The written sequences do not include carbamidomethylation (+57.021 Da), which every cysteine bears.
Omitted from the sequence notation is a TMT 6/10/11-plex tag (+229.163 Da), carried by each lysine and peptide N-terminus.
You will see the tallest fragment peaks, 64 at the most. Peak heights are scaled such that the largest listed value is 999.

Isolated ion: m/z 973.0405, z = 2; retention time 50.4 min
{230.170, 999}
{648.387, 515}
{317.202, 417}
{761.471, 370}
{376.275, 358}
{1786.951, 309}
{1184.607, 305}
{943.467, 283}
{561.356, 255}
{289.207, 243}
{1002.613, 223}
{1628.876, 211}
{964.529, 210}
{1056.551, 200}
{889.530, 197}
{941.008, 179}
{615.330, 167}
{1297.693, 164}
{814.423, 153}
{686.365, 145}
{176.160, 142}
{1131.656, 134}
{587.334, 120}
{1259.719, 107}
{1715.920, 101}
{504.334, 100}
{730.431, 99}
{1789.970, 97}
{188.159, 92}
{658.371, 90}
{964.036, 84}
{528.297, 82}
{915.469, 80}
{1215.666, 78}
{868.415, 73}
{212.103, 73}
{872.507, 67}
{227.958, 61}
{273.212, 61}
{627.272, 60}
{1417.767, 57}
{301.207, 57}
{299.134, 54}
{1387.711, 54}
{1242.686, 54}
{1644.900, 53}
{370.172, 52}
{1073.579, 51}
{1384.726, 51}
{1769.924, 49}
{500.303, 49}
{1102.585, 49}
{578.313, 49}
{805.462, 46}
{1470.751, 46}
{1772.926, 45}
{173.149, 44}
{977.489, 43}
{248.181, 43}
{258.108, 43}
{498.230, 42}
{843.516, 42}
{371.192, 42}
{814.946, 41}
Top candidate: SPNSAQELQISGQK
Match probability: 0.99
Elemental formula: C77[13C]8H143N21[15N]2O28 | Calculated mass: 1944.0682 Da | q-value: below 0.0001 | Source protein: EG:8D8.1 protein (fs(1)N, O76904) | Location: 875-888 | Protein's organism: Drosophila melanogaster | Order not shown by the fragments: P2-N3
Identified fragments:
- 376.275: y1
- 504.334: y2
- 561.356: y3
- 648.387: y4
- 761.471: y5
- 889.530: y6
- 1002.613: y7
- 1131.656: y8
- 1259.719: y9
- 1628.876: y13
- 814.946: y13^2
- 317.202: b1
- 528.297: b3
- 615.330: b4
- 686.365: b5
- 814.423: b6
- 943.467: b7
- 1056.551: b8
- 1184.607: b9
- 1297.693: b10
- 1384.726: b11
- 872.507: y6-NH3
- 1242.686: y9-NH3
- 289.207: a1
- 500.303: a3
- 587.334: a4
- 658.371: a5
- 915.469: a7
- 964.036: precursor-H2O^2
- 964.529: precursor-NH3^2
- 212.103: internal PN
- 258.108: internal QE
- 299.134: internal PNS
- 370.172: internal PNSA
- 371.192: internal QEL
- 498.230: internal PNSAQ
- 627.272: internal PNSAQE
- 230.170: whole tag

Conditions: Species: Drosophila melanogaster. Experimental condition: material: embryos; time: 18-24 h after egg laying; extract: anti-HA immunoprecipitation; mixed conditions: BRWD3-HA IP and Oregon-R control IP, 3 replicates each. The digest was prepared with trypsin. Fragmentation by HCD; spectra measured on Orbitrap Fusion.